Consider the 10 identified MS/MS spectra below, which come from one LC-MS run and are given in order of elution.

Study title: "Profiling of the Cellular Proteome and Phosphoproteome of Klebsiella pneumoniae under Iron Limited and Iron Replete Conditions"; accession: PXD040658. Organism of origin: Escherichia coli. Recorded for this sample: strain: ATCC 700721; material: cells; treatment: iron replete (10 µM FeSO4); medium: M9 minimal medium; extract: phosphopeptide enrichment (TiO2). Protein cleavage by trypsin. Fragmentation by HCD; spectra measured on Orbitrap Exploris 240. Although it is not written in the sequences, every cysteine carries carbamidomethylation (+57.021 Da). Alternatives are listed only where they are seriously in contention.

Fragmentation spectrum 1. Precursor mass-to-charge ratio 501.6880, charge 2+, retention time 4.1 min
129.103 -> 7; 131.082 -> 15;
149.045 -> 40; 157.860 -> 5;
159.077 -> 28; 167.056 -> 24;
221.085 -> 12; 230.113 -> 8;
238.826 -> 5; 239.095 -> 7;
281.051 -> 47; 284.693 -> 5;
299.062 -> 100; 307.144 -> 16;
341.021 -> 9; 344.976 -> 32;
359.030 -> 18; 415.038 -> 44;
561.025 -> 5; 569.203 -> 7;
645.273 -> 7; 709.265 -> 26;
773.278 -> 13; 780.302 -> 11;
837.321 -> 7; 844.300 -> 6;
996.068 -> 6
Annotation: y2 +CK (307.14), y4 +M(ox)D (569.20), y7 +AGM(ox) (844.30), b2 +TG (159.08), b3 +A (230.11), y1-H2O (129.10), y6-CH4SO (709.27), y7-CH4SO (780.30), y8-CH4SO (837.32), a2 (131.08)
What it could be:
- TGAGM(ox)M(ox)DCK (confident)
Mass error: -0.2 ppm; Cleavages seen: 4 of 8; Protein match: Elongation factor Ts (tsf, P0A6P3)

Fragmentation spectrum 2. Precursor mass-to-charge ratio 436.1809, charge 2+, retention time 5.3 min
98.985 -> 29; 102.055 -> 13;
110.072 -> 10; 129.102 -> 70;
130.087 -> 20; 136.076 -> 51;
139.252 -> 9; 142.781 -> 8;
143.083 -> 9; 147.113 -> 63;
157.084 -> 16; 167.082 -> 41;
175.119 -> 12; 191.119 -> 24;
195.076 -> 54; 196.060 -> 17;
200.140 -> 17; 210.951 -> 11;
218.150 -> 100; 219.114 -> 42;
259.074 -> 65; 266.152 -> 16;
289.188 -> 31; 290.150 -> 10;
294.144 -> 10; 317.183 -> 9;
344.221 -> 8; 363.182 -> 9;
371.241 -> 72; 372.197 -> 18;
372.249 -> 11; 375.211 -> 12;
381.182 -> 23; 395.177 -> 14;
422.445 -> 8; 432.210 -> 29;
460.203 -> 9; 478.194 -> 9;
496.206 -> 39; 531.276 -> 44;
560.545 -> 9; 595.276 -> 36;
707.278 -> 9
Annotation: y1 +K (147.11), y2 +M(ox) (294.14), y3 +S (381.18), y4 +D (496.21), y5 +V (595.28), y1-H2O (129.10), y1-NH3 (130.09), y3-CH4SO (317.18), y4-CH4SO (432.21), y4-H2O (478.19), y5-CH4SO (531.28), b2-H2O (259.07), a1 (102.06)
What it could be:
- EM(ox)VDSM(ox)K (confident)
Mass error: +1.1 ppm; Cleavages seen: 5 of 6; Protein match: NAD(P) transhydrogenase subunit alpha (pntA, P07001)

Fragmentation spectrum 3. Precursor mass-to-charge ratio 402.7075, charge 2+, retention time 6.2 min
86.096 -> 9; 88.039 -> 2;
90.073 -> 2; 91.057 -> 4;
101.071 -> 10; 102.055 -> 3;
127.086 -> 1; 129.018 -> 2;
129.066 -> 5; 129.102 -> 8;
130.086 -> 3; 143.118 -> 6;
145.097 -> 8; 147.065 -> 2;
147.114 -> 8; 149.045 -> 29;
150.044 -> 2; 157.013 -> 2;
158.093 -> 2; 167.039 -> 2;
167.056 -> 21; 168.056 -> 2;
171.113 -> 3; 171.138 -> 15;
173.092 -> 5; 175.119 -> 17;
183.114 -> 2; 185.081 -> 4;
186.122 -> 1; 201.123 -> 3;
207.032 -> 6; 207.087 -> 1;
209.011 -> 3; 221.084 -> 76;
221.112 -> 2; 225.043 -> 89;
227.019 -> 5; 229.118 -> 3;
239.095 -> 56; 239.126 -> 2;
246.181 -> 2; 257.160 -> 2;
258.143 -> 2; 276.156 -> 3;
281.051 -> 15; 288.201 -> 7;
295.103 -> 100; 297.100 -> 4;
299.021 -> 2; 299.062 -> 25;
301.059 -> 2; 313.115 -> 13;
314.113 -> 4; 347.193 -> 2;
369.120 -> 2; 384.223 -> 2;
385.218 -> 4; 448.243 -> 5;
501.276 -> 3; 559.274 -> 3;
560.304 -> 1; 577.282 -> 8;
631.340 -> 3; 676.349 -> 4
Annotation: y1 +K (147.11), y2 +E (276.16), y3 +A (347.19), y4 +T (448.24), y5 +E (577.28), y6 +V (676.35), b2 +GA (129.07), y1-H2O (129.10), y1-NH3 (130.09), y2-H2O (258.14), y5-H2O (559.27), a2 (101.07), E immonium (102.06)
What it could be:
- GAVETAEK (fairly confident)
Mass error: -2.5 ppm; Cleavages seen: 6 of 7; Protein match: Pyruvate kinase I (pykF, P0AD62)

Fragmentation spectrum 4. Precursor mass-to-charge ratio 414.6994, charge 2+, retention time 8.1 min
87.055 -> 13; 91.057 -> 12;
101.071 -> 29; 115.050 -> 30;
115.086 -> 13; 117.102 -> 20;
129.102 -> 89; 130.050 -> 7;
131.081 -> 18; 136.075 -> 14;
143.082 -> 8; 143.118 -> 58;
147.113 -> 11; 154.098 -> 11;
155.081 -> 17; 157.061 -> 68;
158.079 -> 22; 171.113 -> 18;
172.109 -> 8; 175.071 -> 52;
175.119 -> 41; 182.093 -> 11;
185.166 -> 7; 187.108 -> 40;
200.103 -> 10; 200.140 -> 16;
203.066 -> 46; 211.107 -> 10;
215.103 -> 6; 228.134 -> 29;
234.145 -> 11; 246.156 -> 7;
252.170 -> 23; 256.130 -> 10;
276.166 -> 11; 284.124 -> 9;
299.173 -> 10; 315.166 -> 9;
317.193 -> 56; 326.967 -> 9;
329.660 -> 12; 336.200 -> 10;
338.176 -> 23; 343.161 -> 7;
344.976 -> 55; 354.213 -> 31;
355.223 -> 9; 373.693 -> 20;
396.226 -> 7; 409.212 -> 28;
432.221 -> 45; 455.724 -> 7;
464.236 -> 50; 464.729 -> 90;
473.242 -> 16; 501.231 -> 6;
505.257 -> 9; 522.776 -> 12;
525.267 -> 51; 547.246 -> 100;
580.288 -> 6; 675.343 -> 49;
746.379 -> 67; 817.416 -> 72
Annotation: y1 +R (175.12), y2 +T (276.17), N immonium (87.06), Q immonium (101.07)
What it could be:
- (pyro)-QNGGNVTR (fairly confident)
Mass error: -5.2 ppm; Cleavages seen: 2 of 7; Protein match: Lactoylglutathione lyase (gloA, P0AC82)

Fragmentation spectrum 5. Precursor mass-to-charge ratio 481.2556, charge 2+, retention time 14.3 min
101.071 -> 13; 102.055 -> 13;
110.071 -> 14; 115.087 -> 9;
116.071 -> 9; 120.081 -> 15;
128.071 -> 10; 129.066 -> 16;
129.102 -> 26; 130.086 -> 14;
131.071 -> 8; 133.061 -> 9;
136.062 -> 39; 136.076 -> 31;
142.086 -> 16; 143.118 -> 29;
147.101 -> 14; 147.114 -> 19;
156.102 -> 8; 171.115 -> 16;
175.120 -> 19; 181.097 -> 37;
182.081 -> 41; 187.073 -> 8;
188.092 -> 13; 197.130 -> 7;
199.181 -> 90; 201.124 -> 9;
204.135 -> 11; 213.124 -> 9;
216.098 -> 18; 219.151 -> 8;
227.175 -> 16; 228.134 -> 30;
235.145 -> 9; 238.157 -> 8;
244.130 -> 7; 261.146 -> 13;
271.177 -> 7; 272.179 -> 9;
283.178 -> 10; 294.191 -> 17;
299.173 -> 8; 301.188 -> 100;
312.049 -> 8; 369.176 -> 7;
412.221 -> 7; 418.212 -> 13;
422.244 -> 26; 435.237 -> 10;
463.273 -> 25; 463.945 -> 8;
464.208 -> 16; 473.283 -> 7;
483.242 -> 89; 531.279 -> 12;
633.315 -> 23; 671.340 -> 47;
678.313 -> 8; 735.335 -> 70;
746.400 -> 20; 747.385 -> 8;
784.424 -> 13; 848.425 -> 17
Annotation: y1 +K (147.11), y2 +G (204.14), y3 +P (301.19), y5 +TE (531.28), y6 +M(ox) (678.31), y7 +G (735.34), y8 +L (848.43), b2 +LL (227.18), y1-H2O (129.10), y1-NH3 (130.09), y3-H2O (283.18), y4-H2O (412.22), y7-CH4SO (671.34), y8-CH4SO (784.42), a2 (199.18), E immonium (102.06)
What it could be:
- LLGM(ox)TEPGK (confident)
Mass error: +1.7 ppm; Cleavages seen: 7 of 8; Protein match: HTH-type transcriptional regulator cbl (cbl, Q47083)

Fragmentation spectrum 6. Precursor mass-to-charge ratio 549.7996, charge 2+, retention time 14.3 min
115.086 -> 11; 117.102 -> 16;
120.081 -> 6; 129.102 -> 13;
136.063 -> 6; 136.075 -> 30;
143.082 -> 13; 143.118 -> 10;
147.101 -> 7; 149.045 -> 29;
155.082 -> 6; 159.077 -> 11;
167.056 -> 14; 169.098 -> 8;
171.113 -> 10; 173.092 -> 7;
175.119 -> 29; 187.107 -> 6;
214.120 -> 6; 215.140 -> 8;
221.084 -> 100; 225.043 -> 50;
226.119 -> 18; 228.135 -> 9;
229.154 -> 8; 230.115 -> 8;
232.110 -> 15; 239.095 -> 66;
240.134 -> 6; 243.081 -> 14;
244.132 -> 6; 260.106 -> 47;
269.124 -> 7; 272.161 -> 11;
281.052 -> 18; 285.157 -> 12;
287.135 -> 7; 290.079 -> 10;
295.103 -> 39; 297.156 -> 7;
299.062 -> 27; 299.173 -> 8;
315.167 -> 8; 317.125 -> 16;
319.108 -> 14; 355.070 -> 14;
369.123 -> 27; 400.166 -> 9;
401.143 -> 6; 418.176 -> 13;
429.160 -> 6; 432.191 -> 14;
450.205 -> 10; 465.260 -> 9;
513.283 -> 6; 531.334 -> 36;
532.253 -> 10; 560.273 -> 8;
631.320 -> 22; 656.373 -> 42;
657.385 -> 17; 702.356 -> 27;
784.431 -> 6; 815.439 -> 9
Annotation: y1 +R (175.12), y6 (656.37), y7 +Q (784.43), b2 +AA (143.08), b3 +A (214.12), b4 +T (315.17), b4-H2O (297.16), a2 (115.09)
What it could be:
- AAATQPAEALR (fairly confident)
Mass error: +1.6 ppm; Cleavages seen: 5 of 10; Protein match: Lipoprotein-releasing system transmembrane protein LolC (lolC, P0ADC5)

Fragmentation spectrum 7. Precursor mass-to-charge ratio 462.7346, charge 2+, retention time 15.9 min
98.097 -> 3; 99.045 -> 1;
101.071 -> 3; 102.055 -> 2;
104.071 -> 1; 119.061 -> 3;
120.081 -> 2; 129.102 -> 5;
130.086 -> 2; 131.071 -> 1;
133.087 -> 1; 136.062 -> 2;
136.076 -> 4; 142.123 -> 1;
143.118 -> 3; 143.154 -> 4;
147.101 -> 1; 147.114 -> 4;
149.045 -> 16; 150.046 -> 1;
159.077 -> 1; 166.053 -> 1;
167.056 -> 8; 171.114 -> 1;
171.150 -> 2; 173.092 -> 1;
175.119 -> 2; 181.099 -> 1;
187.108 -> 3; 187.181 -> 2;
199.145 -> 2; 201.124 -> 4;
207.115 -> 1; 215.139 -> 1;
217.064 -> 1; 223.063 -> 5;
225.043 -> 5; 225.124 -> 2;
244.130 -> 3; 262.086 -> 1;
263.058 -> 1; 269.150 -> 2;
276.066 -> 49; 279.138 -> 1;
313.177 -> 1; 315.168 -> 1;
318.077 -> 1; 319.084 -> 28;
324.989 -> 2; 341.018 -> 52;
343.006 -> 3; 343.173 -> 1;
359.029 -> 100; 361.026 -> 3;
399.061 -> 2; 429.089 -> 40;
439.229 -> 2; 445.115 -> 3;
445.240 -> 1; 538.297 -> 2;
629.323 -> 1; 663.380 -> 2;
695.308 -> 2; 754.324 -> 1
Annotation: y1 +K (147.11), y5 (663.38), b2 +M(ox)N (262.09), y1-H2O (129.10), y1-NH3 (130.09), Q immonium (101.07), F immonium (120.08)
What it could be:
- M(ox)NFQQLK (fairly confident)
Mass error: +1.3 ppm; Cleavages seen: 2 of 6; Protein match: HTH-type transcriptional regulator cbl (cbl, Q47083)

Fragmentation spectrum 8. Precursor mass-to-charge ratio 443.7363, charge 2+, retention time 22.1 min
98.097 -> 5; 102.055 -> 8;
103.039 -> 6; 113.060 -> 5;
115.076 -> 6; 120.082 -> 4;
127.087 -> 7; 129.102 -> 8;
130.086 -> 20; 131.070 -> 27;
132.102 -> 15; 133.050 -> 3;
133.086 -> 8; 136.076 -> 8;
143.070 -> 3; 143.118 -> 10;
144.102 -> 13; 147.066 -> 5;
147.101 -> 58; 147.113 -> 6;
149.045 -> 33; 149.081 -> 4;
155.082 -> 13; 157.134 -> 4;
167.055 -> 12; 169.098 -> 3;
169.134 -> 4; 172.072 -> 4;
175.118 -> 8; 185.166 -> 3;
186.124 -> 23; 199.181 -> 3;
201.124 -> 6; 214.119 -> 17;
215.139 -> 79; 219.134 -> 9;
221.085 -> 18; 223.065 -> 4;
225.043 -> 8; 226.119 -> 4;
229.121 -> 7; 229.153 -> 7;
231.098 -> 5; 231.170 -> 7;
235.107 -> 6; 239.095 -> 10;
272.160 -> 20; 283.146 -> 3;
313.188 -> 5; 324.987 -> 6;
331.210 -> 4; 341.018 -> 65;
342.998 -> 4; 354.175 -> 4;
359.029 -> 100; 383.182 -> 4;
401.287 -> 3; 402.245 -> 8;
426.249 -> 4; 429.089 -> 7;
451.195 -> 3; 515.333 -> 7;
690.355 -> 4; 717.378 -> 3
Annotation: y1 +L (132.10), y2 +S (219.13), b2 +GP (155.08), b3 +A (226.12), b5 +AG (354.18), y2-H2O (201.12), b6-NH3 (451.20), a2 (127.09)
What it could be:
- GPAAGNVTSL (fairly confident)
Mass error: +2.8 ppm; Cleavages seen: 5 of 9; Protein match: Cold shock protein CspA (cspA, P0A9Y1)

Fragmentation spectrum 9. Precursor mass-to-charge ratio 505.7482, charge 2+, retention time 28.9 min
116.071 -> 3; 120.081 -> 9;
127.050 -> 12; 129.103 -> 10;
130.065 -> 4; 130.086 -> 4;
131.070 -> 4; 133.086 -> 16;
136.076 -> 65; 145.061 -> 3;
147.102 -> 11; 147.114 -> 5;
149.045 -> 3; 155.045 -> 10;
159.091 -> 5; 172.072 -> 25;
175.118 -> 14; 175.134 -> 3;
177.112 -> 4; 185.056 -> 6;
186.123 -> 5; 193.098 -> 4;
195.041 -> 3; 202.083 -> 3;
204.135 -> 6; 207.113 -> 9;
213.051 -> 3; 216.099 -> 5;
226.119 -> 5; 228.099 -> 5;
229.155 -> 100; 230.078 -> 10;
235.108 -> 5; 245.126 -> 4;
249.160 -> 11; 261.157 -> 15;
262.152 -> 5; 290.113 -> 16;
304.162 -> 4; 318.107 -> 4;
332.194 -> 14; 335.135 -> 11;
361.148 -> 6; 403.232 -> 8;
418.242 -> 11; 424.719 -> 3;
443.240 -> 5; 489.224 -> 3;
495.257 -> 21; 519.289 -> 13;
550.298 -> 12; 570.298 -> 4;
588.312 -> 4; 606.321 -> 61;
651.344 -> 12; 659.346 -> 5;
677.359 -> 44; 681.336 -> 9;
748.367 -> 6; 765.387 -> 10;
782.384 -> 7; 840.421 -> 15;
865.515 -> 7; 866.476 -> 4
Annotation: y1 +R (175.12), y2 +E (304.16), y3 +V (403.23), y4 +F (550.30), y5 +T (651.34), y6 +N (765.39), b2 +GS (145.06), y6-NH3 (748.37), y7-H2O^2 (424.72), b2-H2O (127.05), b3-H2O (228.10), F immonium (120.08)
What it could be:
- GSTNTFVER (fairly confident)
Mass error: -1.0 ppm; Cleavages seen: 7 of 8; Protein match: Sulfate-binding protein (sbp, P0AG78)
Another precursor seems to contribute: DNTWYAGGK, charge 2, m/z 506.23; its peaks: y1 (147.11), y2 (204.14), b2 (230.08), y3 (261.16), y4 (332.19), y5 (495.26), y6 (681.34), y7 (782.38)

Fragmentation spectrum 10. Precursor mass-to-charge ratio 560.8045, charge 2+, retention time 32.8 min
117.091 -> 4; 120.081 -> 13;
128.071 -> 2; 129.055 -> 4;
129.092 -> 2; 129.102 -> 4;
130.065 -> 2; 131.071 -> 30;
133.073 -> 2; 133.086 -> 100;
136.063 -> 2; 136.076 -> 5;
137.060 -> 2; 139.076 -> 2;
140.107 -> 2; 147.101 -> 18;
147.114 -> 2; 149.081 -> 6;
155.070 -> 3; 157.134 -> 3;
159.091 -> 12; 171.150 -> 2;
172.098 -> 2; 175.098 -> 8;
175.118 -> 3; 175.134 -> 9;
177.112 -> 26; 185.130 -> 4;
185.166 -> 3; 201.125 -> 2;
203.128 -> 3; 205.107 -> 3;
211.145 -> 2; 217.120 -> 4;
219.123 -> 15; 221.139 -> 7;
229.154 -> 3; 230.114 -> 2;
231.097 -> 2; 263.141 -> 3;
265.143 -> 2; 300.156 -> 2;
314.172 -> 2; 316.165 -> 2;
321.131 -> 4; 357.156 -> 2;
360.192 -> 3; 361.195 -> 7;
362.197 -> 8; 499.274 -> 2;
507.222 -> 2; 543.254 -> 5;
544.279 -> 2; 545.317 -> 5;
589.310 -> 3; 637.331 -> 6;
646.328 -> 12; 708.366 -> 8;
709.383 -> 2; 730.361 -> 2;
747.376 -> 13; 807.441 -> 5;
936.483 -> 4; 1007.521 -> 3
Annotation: y1 +R (175.12), y5 (637.33), y6 +A (708.37), y7 +V (807.44), y8 +E (936.48), y9 +A (1007.52), b2 +LA (185.13), b3 +E (314.17), a2 (157.13), Y immonium (136.08)
What it could be:
- LAEVAGEYLR (fairly confident)
Mass error: +1.8 ppm; Cleavages seen: 6 of 9